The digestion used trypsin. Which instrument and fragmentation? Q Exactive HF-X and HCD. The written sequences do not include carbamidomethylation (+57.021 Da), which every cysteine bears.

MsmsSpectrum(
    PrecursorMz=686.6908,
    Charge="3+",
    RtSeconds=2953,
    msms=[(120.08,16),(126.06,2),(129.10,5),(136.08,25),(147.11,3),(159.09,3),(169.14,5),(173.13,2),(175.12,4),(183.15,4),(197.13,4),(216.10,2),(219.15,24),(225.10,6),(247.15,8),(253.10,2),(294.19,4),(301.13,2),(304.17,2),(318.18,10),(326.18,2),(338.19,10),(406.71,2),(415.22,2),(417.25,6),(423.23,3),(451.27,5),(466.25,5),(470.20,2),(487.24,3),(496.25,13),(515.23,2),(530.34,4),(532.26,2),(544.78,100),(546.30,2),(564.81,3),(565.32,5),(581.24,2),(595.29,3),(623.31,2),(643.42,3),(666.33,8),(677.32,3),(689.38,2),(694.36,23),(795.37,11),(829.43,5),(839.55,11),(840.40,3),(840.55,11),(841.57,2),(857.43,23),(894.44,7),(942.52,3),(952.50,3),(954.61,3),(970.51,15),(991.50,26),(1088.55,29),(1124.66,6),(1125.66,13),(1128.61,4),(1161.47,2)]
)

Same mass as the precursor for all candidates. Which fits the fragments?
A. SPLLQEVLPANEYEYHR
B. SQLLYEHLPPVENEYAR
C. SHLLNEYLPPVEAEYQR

Best fit: C
b and y ions matched to peaks: 1 for A, 2 for B and 17 for C.

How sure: confident, 99%
Annotated peaks: 136.08 (Imm-Y), 169.14 (int. PV-28), 175.12 (y1), 197.13 (int. PV), 225.10 (b2), 294.19 (int. PPV), 326.18 (int. PVE), 338.19 (b3), 423.23 (int. PPVE), 451.27 (b4), 466.25 (y3), 496.25 (y8^2), 544.78 (y9^2), 565.32 (b5), 595.29 (y4), 623.31 (int. PPVEAE), 666.33 (y5), 694.36 (b6), 795.37 (y6), 829.43 (a7), 840.40 (b7-17), 857.43 (b7), 894.44 (y7), 942.52 (a8), 952.50 (b8-18), 970.51 (b8), 991.50 (y8), 1088.55 (y9)
Likely also present: FVGNNPVLLVGNK [z=2] - 147.11 (y1), 247.15 (b2), 304.17 (b3), 318.18 (y3), 417.25 (y4), 530.34 (y5), 532.26 (b5), 643.42 (y6), 1124.66 (y11)